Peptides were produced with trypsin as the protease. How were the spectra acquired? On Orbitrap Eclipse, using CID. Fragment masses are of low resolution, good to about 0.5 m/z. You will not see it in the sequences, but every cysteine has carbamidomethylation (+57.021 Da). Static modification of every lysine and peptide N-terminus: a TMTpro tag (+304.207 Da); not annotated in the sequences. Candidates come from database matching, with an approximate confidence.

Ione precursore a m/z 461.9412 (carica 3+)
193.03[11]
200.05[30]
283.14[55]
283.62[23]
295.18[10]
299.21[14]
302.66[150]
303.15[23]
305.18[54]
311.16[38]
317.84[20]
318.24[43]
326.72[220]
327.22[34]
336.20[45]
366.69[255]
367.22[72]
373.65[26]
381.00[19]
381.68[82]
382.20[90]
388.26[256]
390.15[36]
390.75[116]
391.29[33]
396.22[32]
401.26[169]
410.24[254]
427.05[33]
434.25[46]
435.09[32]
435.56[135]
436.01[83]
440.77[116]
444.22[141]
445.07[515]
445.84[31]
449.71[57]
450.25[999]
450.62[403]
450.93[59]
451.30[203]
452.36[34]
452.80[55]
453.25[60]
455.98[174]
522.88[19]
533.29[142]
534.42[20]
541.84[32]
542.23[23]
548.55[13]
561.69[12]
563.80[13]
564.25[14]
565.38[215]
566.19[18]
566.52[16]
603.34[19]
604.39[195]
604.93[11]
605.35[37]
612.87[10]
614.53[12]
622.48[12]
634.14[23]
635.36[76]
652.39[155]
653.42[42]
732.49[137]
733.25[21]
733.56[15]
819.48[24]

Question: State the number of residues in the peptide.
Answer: Residues: 7.

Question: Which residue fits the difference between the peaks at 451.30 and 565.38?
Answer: For a gap of 114.08, the match is asparagine (N), with residue mass 114.04.

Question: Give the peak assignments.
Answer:
451.30 y1
565.38 y2
652.39 y3
326.72 y3++
390.75 y4++
434.25 b1
533.29 b2
604.39 b3
302.66 b3++
732.49 b4
366.69 b4++
819.48 b5
410.24 b5++
635.36 y3-NH3
401.26 b5-H2O++
382.20 y4-NH3++ or y4-H2O++
455.98 precursor-H2O+++
452.36 y1 M+1
534.42 b2 M+1
566.19 y2 M+1
653.42 y3 M+1

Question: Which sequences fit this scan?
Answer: EVAQSNK, very high

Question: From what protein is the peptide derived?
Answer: peptidylprolyl isomerase (KY5_1441c, A0A291Q428), residues 195 to 201.

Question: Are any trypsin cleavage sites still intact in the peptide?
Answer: It has none.